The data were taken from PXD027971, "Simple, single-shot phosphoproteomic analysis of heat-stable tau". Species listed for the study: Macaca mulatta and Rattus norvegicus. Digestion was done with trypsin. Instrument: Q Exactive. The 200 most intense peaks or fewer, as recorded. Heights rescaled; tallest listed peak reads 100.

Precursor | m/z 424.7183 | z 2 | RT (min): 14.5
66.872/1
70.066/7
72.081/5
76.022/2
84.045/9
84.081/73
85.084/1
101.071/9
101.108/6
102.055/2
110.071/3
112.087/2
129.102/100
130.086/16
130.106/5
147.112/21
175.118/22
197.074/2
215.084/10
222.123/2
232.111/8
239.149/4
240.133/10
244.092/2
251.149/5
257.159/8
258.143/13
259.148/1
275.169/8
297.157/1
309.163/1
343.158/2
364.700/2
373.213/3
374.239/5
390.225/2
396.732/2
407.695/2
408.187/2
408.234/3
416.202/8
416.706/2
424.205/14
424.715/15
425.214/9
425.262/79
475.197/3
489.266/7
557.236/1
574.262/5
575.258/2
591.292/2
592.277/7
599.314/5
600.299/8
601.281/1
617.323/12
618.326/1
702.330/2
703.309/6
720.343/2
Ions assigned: 147.112 y1, 275.169 y2, 592.277 y5, 720.343 y6, 257.159 b2, 574.262 b5, 702.330 b6, 129.102 y1-H2O, 130.086 y1-NH3, 258.143 y2-NH3, 575.258 y5-NH3, 703.309 y6-NH3, 239.149 b2-H2O, 240.133 b2-NH3, 297.157 b3-NH3, 557.236 b5-NH3, 343.158 b6-NH3 2+, 101.108 a1, 416.202 precursor-NH3 2+, 424.715 precursor 2+, 84.045 imm. E-H2O, 84.081 imm. K-NH3, 101.071 imm. Q, 102.055 imm. E, 85.084 imm. K-NH3 iso1, 130.106 y1-H2O iso1, 259.148 y2-NH3 iso1, 416.706 precursor-NH3 2+ iso1, 425.214 precursor 2+ iso1
Rank 1: KQGMEQK
Chance of being right: 0.99
Modifications: none
Precursor mass error: -0.2 ppm
Explained intensity: 61%
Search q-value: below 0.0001
Neutral mass: 847.422 Da